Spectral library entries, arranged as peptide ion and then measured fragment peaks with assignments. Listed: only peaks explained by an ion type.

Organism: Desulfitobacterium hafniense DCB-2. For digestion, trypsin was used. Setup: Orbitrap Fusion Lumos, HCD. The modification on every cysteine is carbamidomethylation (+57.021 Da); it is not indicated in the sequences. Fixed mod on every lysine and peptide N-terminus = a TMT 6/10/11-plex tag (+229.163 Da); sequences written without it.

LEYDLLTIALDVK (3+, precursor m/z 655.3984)
230.171 | 54 cleaved tag
376.277 | 66 y1
475.347 | 74 y2
590.374 | 57 y3
703.460 | 30 y4
750.389 | 100 b4
774.494 | 39 y5
863.474 | 100 b5
976.558 | 25 b6
977.560 | 28 b6 iso1
1059.597 | 72 b7-H2O
1077.606 | 27 b7
Certainty: very strong

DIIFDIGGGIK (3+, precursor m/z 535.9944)
115.051 | 1 int(GG)
120.081 | 17 imm(F)
143.118 | 7 int(IG-CO)
171.114 | 2 int(IG)
172.072 | 1 int(GGG)
201.124 | 5 int(DI-CO)
228.135 | 1 int(IGG)
229.119 | 1 int(DI)
230.171 | 11 cleaved tag
235.109 | 1 int(FD-CO)
245.185 | 1 y2²⁺
263.104 | 12 int(FD)
285.157 | 1 int(IGGG)
345.199 | 18 b1
359.251 | 1 y1-NH3
376.189 | 1 int(IFD)
376.278 | 70 y1
430.289 | 9 a2
458.284 | 37 b2
489.363 | 11 y2
543.374 | 5 a3
546.385 | 14 y3
571.369 | 52 b3
603.407 | 24 y4
660.428 | 55 y5
690.443 | 2 a4
718.438 | 13 b4
773.513 | 2 y6
833.466 | 100 b5
888.541 | 2 y7
946.551 | 2 b6
1003.572 | 1 b7
1004.575 | 1 b7 iso1
1060.594 | 1 b8
1117.616 | 3 b9
1118.619 | 3 b9 iso1
Certainty: very strong

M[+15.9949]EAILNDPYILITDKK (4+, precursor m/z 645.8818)
136.076 | 20 imm(Y)
199.181 | 10 int(IL-CO)
213.088 | 8 int(DP)
227.176 | 8 int(IL)
228.135 | 9 int(LN)
230.078 | 11 int(ND)
230.171 | 41 cleaved tag
233.129 | 57 int(PY-CO)
261.125 | 48 int(PY)
343.163 | 16 int(LND)
367.272 | 47 y2²⁺
374.209 | 20 int(PYI)
376.152 | 8 int(DPY)
376.278 | 22 y1
424.786 | 14 y3²⁺
442.253 | 16 b2-CH4SO
475.311 | 52 y4²⁺
506.251 | 30 b2
513.290 | 37 b3-CH4SO
531.853 | 73 y5²⁺
577.288 | 66 b3
588.395 | 100 y6²⁺
626.374 | 37 b4-CH4SO
662.378 | 11 a4
690.373 | 97 b4
726.469 | 27 y8²⁺
733.538 | 13 y2
739.459 | 18 b5-CH4SO
774.996 | 40 y9²⁺
803.458 | 29 b5
848.566 | 7 y3
853.503 | 13 b6-CH4SO
917.501 | 13 b6
949.614 | 27 y4
968.530 | 48 b7-CH4SO
1015.503 | 9 b7-NH3
1032.528 | 56 b7
1062.698 | 16 y5
1175.782 | 13 y6
Certainty: very strong

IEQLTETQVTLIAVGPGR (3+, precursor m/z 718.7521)
175.120 | 12 y1
230.171 | 100 cleaved tag
315.261 | 17 a1
343.256 | 33 b1
369.190 | 20 y4-NH3
386.216 | 26 y4
472.299 | 22 b2
485.284 | 21 y5
556.322 | 22 y6
600.357 | 32 b3
669.407 | 29 y7
713.443 | 44 b4
782.491 | 19 y8
796.483 | 12 b5-H2O
814.491 | 18 b5
883.538 | 36 y9
943.534 | 23 b6
982.606 | 16 y10
1026.574 | 11 b7-H2O
Certainty: very strong

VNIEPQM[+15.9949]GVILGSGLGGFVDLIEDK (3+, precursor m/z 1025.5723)
120.081 | 3 imm(F)
199.181 | 2 int(IL-CO)
205.065 | 7 int(M[+15.9949]G)
226.119 | 9 int(PQ)
227.176 | 2 int(IL)
230.171 | 16 cleaved tag
262.119 | 2 int(GGF)
301.245 | 2 a1
304.133 | 3 int(M[+15.9949]GV)
329.240 | 3 b1
373.155 | 9 int(PQM[+15.9949])
376.277 | 29 y1
430.177 | 13 int(PQM[+15.9949]G)
443.283 | 10 b2
491.305 | 13 y2
528.373 | 6 a3
529.246 | 5 int(PQM[+15.9949]GV)
556.368 | 13 b3
602.337 | 2 y3-H2O
620.347 | 20 y3
642.330 | 2 int(PQM[+15.9949]GVI)
657.416 | 7 a4
685.411 | 100 b4
733.432 | 14 y4
782.464 | 3 b5
846.517 | 14 y5
882.528 | 4 a6
892.512 | 4 b6-H2O
910.523 | 24 b6
961.544 | 18 y6
993.559 | 2 b7-CH4SO
1050.582 | 4 b8-CH4SO
1057.558 | 5 b7
1060.612 | 11 y7
1114.580 | 14 b8
1149.651 | 7 b9-CH4SO
1185.654 | 3 a9
1207.681 | 4 y8
1213.649 | 14 b9
1262.732 | 3 b10-CH4SO
1264.703 | 8 y9
1321.724 | 15 y10
1326.732 | 6 b10
1439.817 | 2 b11
1491.831 | 2 y12
1635.882 | 4 y14
Certainty: very strong